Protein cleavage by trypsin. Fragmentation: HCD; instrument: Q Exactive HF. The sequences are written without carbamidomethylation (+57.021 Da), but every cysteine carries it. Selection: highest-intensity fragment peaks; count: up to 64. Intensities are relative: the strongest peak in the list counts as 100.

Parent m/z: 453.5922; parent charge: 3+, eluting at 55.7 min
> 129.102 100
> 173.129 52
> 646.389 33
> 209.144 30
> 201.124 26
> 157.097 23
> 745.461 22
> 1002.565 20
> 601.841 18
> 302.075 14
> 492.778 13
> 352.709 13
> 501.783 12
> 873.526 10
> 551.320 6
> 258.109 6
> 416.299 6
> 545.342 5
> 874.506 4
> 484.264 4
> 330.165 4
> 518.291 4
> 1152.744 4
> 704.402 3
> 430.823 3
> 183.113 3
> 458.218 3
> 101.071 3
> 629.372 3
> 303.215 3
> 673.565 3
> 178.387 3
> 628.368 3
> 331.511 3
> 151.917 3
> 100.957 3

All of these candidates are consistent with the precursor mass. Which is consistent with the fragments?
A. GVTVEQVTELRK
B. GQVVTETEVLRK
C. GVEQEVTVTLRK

(A)
Series b and y, matched ions: 11 for A, 4 for B and 4 for C.

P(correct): 99%
Peak labels:
101.07  imm Q
129.10  a2
157.10  b2
173.13  internal VT-CO
183.11  internal VT-H2O
201.12  internal VT
258.11  internal EQ
303.22  y2
330.17  internal TVE
416.30  y3
492.78  y8-H2O 2+
501.78  y8 2+
545.34  y4
551.32  y9 2+
601.84  y10 2+
629.37  y5-NH3
646.39  y5
745.46  y6
873.53  y7
1002.57  y8